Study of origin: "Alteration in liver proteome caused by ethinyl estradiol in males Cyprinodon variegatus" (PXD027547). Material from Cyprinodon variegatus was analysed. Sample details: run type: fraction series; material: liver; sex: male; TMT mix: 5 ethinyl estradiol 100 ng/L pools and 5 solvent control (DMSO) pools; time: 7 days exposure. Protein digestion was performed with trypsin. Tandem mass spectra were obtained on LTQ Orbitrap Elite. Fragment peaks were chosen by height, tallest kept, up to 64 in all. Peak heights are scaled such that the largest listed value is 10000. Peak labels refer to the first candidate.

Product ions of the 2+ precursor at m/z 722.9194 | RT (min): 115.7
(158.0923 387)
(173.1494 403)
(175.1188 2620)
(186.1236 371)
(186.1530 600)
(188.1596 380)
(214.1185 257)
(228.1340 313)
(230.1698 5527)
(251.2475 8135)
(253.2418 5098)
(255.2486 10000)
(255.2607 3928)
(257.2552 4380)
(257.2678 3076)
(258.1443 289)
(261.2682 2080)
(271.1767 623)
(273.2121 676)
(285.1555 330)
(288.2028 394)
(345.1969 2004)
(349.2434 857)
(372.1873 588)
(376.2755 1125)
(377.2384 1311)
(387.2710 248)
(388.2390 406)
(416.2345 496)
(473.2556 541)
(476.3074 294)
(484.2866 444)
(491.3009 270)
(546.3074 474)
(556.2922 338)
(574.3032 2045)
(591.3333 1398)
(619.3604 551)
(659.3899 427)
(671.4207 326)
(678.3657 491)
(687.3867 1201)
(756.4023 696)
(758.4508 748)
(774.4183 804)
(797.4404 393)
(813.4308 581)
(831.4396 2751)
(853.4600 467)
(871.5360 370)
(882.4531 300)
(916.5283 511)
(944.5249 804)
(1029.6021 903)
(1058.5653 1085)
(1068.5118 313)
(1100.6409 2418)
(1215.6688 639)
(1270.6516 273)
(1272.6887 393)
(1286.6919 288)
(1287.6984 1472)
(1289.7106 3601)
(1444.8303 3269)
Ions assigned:
175.1188,y(1) +R
288.2028,y(2) +L
387.2710,y(3) +V
671.4207,y(6) +GLN
758.4508,y(7) +S
871.5360,y(8) +I
1029.6021,y(10) +GT
1100.6409,y(11) +A
345.1969,b(1) +[TMT6plex]-D
416.2345,b(2) +A
473.2556,b(3) +G
574.3032,b(4) +T
687.3867,b(5) +I
774.4183,b(6) +S
831.4396,b(7) +G
944.5249,b(8) +L
1058.5653,b(9) +N
158.0923,y(1)-NH3
271.1767,y(2)-NH3
484.2866,y(4)-NH3
556.2922,b(4)-H2O
756.4023,b(6)-H2O
813.4308,b(7)-H2O
388.2390,a(2)
546.3074,a(4)
659.3899,a(5)
916.5283,a(8)
1444.8303,p
258.1443,ISG internal
285.1555,GLN internal
372.1873,SGLN internal
230.1698,tag ion
Peptide: [TMT6plex]-DAGTISGLNVLR [99%]
PTMs: a TMT 6/10/11-plex tag on the N-terminus; Chemical formula: C59[13C]4H110N17[15N]O20; Calculated mass: 1443.8248 Da; Precursor mass error: -0.4 ppm; Explained intensity: 39%; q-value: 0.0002; Precursor neutral mass: 1443.824 Da; Order not shown by the fragments: none
Apparently also in the isolation window: [TMT6plex]-FVDSFGADK[TMT6plex] [z=2] - y(1) 376.2755, b(2) 476.3074, y(2) 491.3009, b(3) 591.3333, y(4) 619.3604, b(4) 678.3657, y(6) 853.4600, b(6) 882.4531, b(8) 1068.5118